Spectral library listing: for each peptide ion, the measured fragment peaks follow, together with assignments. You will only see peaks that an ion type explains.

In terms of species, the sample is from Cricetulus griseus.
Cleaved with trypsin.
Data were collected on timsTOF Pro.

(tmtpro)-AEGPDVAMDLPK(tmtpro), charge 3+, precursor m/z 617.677
104.054 3 imm(M)
305.215 2 intact tag
369.177 4 int(GPDV)
376.254 10 b1
451.320 11 y1
505.292 22 b2
534.315 3 a3
544.305 3 b3-H2O
548.371 50 y2
562.314 27 b3
661.456 3 y3
774.393 100 b5
776.491 3 y4
845.469 5 a6
873.463 16 b6
944.504 11 b7
Posterior probability: 0.99